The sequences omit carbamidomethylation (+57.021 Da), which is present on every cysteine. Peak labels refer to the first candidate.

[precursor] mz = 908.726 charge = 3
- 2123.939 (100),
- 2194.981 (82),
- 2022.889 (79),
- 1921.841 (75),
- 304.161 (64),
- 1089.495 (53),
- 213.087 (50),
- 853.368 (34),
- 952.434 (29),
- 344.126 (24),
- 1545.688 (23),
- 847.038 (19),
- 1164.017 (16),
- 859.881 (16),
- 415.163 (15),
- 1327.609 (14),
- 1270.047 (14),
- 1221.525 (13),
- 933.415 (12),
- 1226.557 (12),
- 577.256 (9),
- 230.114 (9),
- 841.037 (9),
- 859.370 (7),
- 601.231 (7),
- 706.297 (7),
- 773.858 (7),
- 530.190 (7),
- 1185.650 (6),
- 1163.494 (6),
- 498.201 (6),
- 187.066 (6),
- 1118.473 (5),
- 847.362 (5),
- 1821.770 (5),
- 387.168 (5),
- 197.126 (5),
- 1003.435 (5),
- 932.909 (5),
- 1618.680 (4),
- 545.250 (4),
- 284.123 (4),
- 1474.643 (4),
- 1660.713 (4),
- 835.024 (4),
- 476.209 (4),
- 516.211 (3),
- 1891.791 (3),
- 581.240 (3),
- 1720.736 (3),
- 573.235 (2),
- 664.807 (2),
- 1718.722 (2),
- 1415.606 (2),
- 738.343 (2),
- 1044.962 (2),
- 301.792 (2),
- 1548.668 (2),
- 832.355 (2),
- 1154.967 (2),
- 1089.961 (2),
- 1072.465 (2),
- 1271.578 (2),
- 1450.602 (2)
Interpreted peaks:
  304.161 y2 +ER
  476.209 y4 +GD
  577.256 y5 +T
  706.297 y6 +E
  853.368 y7 +F
  952.434 y8 +V
  1089.495 y9 +H
  545.250 y9^2
  1226.557 y10 +H
  1327.609 y11 +T
  1545.688 y13 +AF
  1660.713 y14 +D
  859.370 y15^2 +G
  932.909 y16^2 +F
  1921.841 y17 +G
  2022.889 y18 +T
  2123.939 y19 +T
  2194.981 y20 +A
  284.123 b3 +GEP
  530.190 b5 +DM
  601.231 b6 +A
  1072.465 y9-NH3
  1003.435 y18-NH3^2
  573.235 a6
  213.087 int. PD
  344.126 int. PDM
  415.163 int. PDMA
  516.211 int. PDMAT
Proposed peptides: {"GEPDMATTGFGDAFTHHVFETGDER": "very strong"}
Matched intensity: 77%; Backbone bonds with an ion: 18 of 24; Source protein: Uncharacterized protein (SMACR_04591, A0A8S9A4V3); Protein positions: 110-134

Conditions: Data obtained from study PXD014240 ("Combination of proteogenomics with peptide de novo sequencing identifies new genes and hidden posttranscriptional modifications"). Sample from Sordaria macrospora. Sample details: strain: R19027 (wild type); genotype: wild type; genome: PRJNA391581; material: mycelium; time: 7 days; medium: BMM liquid medium; method: trypsin digestion, pH 8. The peptides result from digestion with trypsin.